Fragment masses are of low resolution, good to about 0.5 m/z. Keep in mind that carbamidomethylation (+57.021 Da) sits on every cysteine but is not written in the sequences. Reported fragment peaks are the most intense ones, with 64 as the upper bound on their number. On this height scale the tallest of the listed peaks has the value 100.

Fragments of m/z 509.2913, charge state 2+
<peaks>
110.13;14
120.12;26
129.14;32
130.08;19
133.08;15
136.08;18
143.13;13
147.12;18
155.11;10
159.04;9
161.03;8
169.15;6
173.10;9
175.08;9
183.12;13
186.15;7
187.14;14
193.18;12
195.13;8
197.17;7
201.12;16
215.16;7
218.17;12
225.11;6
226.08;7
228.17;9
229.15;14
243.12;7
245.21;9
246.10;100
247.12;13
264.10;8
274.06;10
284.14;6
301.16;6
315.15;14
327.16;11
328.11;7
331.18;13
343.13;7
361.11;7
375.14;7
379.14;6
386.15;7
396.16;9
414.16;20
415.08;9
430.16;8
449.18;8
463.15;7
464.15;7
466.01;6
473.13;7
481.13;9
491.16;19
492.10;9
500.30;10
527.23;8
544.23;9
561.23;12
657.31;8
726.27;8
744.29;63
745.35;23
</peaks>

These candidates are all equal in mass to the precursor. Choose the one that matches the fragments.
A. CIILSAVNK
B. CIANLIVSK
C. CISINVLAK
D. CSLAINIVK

C = CISINVLAK. b and y ions matched to peaks: 4 for A, 3 for B, 10 for C and 6 for D.

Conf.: confident, 99%
Fragment ions: 129.14 y1-H2O; 133.08 a1; 147.12 y1; 201.12 y2-NH3; 218.17 y2; 246.10 a2; 274.06 b2; 331.18 y3; 343.13 b3-H2O; 361.11 b3; 430.16 y4; 500.30 p-H2O^2; 544.23 y5; 657.31 y6; 744.29 y7; 745.35 y7 iso1